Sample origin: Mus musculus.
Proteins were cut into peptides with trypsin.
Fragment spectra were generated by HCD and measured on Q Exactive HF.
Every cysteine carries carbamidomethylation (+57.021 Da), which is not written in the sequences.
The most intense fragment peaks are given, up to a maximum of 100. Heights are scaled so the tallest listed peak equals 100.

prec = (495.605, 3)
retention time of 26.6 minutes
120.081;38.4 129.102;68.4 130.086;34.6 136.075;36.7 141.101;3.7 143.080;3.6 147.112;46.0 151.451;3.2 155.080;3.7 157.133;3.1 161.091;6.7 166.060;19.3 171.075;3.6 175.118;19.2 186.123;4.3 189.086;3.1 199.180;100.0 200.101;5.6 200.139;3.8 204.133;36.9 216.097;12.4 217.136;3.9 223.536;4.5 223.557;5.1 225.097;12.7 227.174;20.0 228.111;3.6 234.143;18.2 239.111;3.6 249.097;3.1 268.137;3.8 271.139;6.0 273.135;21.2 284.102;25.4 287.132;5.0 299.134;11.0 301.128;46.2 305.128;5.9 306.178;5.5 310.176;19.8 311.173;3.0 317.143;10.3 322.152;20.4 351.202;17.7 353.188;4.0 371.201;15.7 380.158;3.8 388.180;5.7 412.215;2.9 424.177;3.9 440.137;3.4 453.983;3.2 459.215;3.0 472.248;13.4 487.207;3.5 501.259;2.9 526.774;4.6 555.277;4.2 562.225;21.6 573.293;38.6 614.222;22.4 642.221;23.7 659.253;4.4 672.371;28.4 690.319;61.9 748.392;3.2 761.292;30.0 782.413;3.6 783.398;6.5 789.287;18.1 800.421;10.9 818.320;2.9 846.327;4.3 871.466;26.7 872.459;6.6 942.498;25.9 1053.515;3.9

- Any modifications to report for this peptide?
  The answer is no.

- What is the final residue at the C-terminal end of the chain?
  K, lysine.

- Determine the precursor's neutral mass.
  The neutral mass is 1483.793 Da, from (m/z − 1.00728) × 3.

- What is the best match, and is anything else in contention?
  LITSQAAQVTTHSK - 0.99

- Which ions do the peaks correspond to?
  147.112 = y1; 234.143 = y2; 371.201 = y3; 472.248 = y4; 573.293 = y5; 672.371 = y6; 800.421 = y7; 871.466 = y8; 942.498 = y9; 227.174 = b2; 129.102 = y1-H2O; 130.086 = y1-NH3; 353.188 = y3-H2O; 228.111 = y4-NH3^2; 782.413 = y7-H2O; 783.398 = y7-NH3; 1053.515 = y10-NH3; 526.774 = y10-H2O^2; 199.180 = a2; 271.139 = internal QAA; 287.132 = internal SQA; 299.134 = internal TSQ-H2O; 317.143 = internal TSQ; 388.180 = internal TSQA